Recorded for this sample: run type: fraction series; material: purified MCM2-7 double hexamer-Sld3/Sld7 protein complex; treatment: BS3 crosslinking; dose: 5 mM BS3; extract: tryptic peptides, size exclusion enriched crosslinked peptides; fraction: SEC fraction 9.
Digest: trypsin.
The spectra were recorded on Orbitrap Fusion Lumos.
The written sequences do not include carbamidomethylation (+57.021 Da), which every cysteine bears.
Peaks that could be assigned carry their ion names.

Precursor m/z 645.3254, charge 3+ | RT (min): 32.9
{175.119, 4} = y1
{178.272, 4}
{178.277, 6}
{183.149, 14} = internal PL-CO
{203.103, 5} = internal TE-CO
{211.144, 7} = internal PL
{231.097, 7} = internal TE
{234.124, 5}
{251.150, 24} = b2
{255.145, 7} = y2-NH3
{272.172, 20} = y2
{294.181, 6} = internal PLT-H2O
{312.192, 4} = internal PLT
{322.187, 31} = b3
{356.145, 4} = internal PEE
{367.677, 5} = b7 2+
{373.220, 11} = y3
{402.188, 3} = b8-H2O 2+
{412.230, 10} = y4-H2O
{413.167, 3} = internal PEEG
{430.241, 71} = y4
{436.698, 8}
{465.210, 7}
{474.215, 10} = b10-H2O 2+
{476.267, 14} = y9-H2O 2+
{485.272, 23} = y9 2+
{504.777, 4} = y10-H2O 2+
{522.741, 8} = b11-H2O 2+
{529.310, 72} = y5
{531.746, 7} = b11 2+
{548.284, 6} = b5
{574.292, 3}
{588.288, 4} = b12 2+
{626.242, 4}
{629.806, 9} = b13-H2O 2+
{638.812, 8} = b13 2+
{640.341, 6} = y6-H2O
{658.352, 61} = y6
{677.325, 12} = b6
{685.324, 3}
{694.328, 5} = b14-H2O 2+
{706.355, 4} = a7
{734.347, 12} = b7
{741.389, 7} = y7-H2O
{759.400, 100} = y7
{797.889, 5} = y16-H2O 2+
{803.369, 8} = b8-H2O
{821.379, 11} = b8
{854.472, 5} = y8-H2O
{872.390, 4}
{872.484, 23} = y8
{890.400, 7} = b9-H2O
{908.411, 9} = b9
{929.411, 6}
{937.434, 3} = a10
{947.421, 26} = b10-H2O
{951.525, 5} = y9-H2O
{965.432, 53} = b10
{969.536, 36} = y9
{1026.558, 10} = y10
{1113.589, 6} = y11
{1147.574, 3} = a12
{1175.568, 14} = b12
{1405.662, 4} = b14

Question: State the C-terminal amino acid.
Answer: It is arginine (R).

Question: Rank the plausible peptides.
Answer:
1. LHAPEEGSSGPLTEVGTPR [confident]

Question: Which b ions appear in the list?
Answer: b2, b3, b5, b6, b7, b8, b9, b10, b11, b12, b13 and b14.

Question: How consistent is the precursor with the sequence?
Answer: We calculate m/z 645.3253, so the error is +0.1 ppm.